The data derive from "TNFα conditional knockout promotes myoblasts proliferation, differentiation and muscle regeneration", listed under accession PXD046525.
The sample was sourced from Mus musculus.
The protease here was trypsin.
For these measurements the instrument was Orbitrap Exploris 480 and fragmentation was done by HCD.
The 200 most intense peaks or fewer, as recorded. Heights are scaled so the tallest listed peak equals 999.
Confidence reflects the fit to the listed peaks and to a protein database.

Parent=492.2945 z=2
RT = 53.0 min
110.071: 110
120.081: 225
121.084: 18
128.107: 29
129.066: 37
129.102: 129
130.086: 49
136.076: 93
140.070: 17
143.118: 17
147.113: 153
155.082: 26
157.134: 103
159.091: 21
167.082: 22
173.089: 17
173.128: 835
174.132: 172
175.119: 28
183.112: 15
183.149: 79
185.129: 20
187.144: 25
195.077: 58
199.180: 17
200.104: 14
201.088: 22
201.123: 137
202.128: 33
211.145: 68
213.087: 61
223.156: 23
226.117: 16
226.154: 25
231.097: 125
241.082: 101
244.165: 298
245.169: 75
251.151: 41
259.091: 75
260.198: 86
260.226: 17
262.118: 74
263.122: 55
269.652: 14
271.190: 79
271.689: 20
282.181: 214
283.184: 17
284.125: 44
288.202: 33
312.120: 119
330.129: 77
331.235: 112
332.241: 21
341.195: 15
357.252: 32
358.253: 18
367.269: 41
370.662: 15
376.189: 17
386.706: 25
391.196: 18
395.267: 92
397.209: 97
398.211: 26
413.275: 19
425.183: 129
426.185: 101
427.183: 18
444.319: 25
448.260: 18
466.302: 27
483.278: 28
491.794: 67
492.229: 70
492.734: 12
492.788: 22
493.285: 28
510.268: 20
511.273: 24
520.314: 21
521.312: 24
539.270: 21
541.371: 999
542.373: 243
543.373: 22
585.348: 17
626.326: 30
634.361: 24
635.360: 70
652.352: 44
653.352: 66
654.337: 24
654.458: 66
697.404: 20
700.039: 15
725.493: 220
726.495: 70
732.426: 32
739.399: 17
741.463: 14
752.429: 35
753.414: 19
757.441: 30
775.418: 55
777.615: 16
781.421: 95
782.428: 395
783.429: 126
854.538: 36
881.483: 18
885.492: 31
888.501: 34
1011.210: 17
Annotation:
* 541.371 = y5
* 542.373 = y5 M+1
* 725.493 = y7
* 282.181 = internal AIP
* 147.113 = y1
* 129.102 = y1-H2O
* 231.097 = a2
* 312.120 = b3-H2O
* 331.235 = y3
* 241.082 = b2-H2O
* 395.267 = internal AIPL
* 260.198 = y2
* 271.190 = y5(2+)
* 330.129 = b3
* 259.091 = b2
* 726.495 = y7 M+1
* 654.458 = y6
* 653.352 = b6
* 130.086 = y1-NH3
* 854.538 = y8
* 444.319 = y4
* 543.373 = y5 M+2
* 332.241 = y3 M+1
* 271.689 = y5(2+) M+1
* 283.184 = internal AIP M+1
Peptide: EEAIPLALK
Est. probability: 99%
PTMs: none
Calculated monoisotopic mass: 982.5699 Da
Precursor error: +4.6 ppm
Intensity explained: 38%
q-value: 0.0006
Taxon: Mus musculus
Observed mass: 982.574 Da
Order not shown by the fragments: none